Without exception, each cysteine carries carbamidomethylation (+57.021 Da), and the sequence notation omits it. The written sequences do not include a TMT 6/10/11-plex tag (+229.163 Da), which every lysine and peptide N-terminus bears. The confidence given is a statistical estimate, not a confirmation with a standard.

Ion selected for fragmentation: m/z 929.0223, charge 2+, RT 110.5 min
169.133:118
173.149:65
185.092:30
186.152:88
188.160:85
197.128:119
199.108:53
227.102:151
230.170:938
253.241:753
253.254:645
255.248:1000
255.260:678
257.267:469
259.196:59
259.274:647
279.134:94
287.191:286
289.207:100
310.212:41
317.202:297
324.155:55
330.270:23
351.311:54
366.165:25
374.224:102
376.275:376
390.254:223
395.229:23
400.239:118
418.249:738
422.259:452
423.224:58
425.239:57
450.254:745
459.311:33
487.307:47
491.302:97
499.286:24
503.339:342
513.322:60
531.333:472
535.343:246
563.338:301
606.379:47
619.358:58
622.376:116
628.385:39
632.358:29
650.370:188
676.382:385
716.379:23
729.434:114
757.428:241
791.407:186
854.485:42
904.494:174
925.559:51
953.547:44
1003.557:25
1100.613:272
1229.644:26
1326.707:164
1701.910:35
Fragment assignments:
230.170 → cleaved tag
289.207 → a1
310.212 → int. PVI
317.202 → b1
324.155 → int. PEP
376.275 → y1
390.254 → a2
400.239 → b2-H2O
418.249 → b2
423.224 → int. PEPV
425.239 → int. PVID
491.302 → y2
503.339 → a3
513.322 → b3-H2O
531.333 → b3
619.358 → y3
628.385 → b4
676.382 → y4
729.434 → a5
757.428 → b5
791.407 → y5
854.485 → b6
904.494 → y6
925.559 → a7
953.547 → b7
1003.557 → y7
1100.613 → y8
1229.644 → y9
1326.707 → y10
Candidate: STLPEPVIDGQDK
Probability: 99%
Not ruled out: n/a
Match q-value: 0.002; Protein: Large ribosomal subunit protein bL12m (MGAL_10B083196, A0A8B6DAJ6); Residues: 39-51; Taxon: Mytilus galloprovincialis; Peptide ends: one end was not made by the enzyme

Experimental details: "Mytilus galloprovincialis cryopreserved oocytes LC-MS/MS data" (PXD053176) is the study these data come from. The biological source of the sample is Mytilus galloprovincialis. Sample conditions: material: oocytes; multiplexed conditions: seawater control, DMSO 1.5 M, ethylene glycol 1.5 M, each cryoprotectant with flash freezing or monitored slow freezing; fraction: 3. Protease for the digest: trypsin. Spectra were acquired on LTQ Orbitrap Elite.